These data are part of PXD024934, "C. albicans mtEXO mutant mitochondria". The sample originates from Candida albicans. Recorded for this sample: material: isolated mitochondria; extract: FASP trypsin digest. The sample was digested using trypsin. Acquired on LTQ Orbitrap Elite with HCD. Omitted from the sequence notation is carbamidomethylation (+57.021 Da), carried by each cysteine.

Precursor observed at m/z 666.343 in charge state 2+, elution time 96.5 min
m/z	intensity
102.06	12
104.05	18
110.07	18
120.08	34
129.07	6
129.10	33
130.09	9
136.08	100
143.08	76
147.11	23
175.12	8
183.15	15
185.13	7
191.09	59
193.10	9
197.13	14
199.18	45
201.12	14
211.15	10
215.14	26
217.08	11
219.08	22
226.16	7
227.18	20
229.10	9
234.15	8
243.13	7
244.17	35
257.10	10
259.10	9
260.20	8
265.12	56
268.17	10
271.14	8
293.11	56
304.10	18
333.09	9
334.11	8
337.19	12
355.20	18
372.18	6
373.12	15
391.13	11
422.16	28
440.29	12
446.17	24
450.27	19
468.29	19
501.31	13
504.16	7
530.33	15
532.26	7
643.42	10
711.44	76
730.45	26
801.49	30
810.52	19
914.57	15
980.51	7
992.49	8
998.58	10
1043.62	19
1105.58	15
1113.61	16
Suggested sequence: SMDGMVPIGSLPK
Reliability: 99%
Molecular formula: C57H98N14O18S2
Monoisotopic mass: 1330.6625 Da
Bond coverage: 8 of 12
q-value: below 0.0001
Protein: asparaginase (CAALFM_CR10170CA, A0A1D8PU58)
Location: 413-425
Neutral mass: 1330.671 Da
Peak labels: 147.11 y1; 244.17 y2; 501.31 y5; 711.44 y7; 810.52 y8; 998.58 y10; 1113.61 y11; 219.08 b2; 334.11 b3; 391.13 b4; 129.10 y1-H2O; 130.09 y1-NH3; 226.16 y2-H2O; 373.12 b4-H2O; 504.16 b5-H2O; 191.09 a2; 268.17 int(PIG); 304.10 int(MDG); 355.20 int(PIGS); 468.29 int(PIGSL); 104.05 immonium M